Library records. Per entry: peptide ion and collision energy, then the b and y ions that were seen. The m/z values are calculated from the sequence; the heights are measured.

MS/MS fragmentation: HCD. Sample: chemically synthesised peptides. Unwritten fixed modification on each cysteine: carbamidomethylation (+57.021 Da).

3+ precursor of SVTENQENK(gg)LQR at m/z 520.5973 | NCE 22
175.119 2 y_1
187.108 15 b_2
288.155 1 b_3
303.178 2 y_2
416.262 3 y_3
572.297 6 y_8++
636.818 6 y_9++
687.342 100 y_10++
772.442 2 y_5
901.485 1 y_6

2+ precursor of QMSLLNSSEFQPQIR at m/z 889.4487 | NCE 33
175.119 58 y_1
260.106 30 b_2
288.203 5 y_2
347.138 20 b_3
416.262 4 y_3
459.246 3 y_7++
460.222 13 b_4
513.314 100 y_4
573.307 6 b_5
641.373 16 y_5
774.381 94 b_7
788.441 30 y_6
825.419 4 y_14++
917.484 23 y_7
1004.516 47 y_8
1091.548 59 y_9
1205.591 100 y_10
1318.675 53 y_11
1431.759 15 y_12
1518.791 34 y_13

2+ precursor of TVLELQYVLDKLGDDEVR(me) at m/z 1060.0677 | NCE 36
189.135 37 y_1
201.123 99 b_2
288.203 59 y_2
314.207 59 b_3
417.246 53 y_3
443.250 76 b_4
532.273 55 y_4
556.334 15 b_5
647.299 12 y_5
684.393 4 b_6
704.321 59 y_6
718.375 4 y_12++
817.405 42 y_7
838.946 11 y_14++
847.456 4 b_7
903.468 4 y_15++
945.500 100 y_8
946.524 37 b_8
960.010 3 y_16++
1060.527 67 y_9
1173.611 82 y_10
1174.635 39 b_10
1272.679 58 y_11
1435.743 46 y_12
1563.801 12 y_13
1676.885 6 y_14

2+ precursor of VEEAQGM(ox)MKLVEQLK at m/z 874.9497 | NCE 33
147.113 36 y_1
229.118 100 b_2
260.197 38 y_2
358.161 60 b_3
388.255 17 y_3
429.198 23 b_4
517.298 49 y_4
557.257 4 b_5
567.270 4 b_10++
614.278 4 b_6
616.366 21 y_5
660.854 4 y_11++
696.373 13 y_12++
729.451 26 y_6
760.894 13 y_13++
825.415 4 y_14++
857.545 15 y_7
1133.533 15 b_10
1192.643 28 y_10
1232.601 4 b_11
1320.701 4 y_11
1361.644 4 b_12

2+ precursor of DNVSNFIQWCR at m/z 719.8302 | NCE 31
175.119 15 y_1
230.077 100 b_2
329.146 22 b_3
335.150 21 y_2
416.178 8 b_4
521.229 37 y_3
530.221 1 b_5
605.295 1 y_9++
649.287 69 y_4
677.289 8 b_6
762.372 62 y_5
909.440 64 y_6
1023.483 71 y_7
1110.515 93 y_8
1209.583 12 y_9

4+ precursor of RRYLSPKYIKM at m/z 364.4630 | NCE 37
150.058 27 y_1
157.108 22 b_2++
238.640 28 b_3++
278.153 72 y_2
295.182 28 b_4++
313.210 6 b_2
338.698 92 b_5++
355.538 6 b_8+++
387.224 7 b_6++
391.237 8 y_3
451.272 100 b_7++
532.804 6 b_8++
589.357 16 b_4
773.442 6 b_6

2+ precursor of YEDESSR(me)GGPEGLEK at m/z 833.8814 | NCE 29
147.113 54 y_1
276.155 51 y_2
293.113 24 b_2
389.239 9 y_3
408.140 9 b_3
446.261 72 y_4
537.183 6 b_4
565.794 37 y_11++
630.315 100 y_12++
639.765 29 b_12++
672.356 20 y_6
687.828 84 y_13++
696.307 19 b_13++
752.350 30 y_14++
760.829 8 b_14++
786.399 23 y_8
881.364 16 b_7
956.516 6 y_9
995.406 31 b_9
1130.580 8 y_11
1221.502 69 b_11
1278.523 38 b_12
1374.650 17 y_13
1391.607 67 b_13
1520.650 66 b_14

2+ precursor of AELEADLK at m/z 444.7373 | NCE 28
147.113 8 y_1
201.087 78 b_2
260.197 37 y_2
314.171 8 b_3
344.697 9 y_6++
375.224 8 y_3
443.214 2 b_4
446.261 27 y_4
575.304 39 y_5
688.388 100 y_6
817.430 7 y_7

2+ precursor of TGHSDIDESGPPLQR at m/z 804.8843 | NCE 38
175.119 60 y_1
296.135 86 b_3
303.178 10 y_2
383.167 27 b_4
498.194 40 b_5
513.314 9 y_4
610.367 55 y_5
667.389 38 y_6
725.850 9 y_13++
754.421 67 y_7
883.463 100 y_8
998.490 85 y_9
1111.574 67 y_10
1226.601 54 y_11
1313.633 86 y_12

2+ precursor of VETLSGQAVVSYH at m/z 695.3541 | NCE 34
156.077 100 y_1
229.118 97 b_2
319.140 34 y_2
330.166 51 b_3
406.172 67 y_3
505.241 46 y_4
530.282 3 b_5
604.309 17 y_5
675.346 22 y_6
786.399 5 b_8
803.405 4 y_7
860.426 23 y_8
947.458 44 y_9
1060.542 9 y_10
1161.590 12 y_11

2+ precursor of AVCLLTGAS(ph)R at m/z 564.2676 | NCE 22
171.113 21 b_2
175.119 4 y_1
331.143 70 b_3
342.117 4 y_2
413.154 3 y_3
444.228 42 b_4
470.176 41 y_4
479.215 100 y_8++
528.749 4 y_9++
557.312 37 b_5
571.224 88 y_5
658.359 20 b_6
684.308 69 y_6
797.392 65 y_7
957.422 44 y_8

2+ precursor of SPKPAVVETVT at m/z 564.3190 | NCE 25
120.066 10 y_1
185.092 9 b_2
313.187 7 b_3
320.182 6 y_3
340.211 5 b_7++
404.732 62 b_8++
449.224 3 y_4
455.256 4 b_9++
481.277 1 b_5
504.790 56 b_10++
548.293 2 y_5
580.345 17 b_6
679.414 27 b_7
808.456 100 b_8
815.451 1 y_8
909.504 7 b_9
1008.572 9 b_10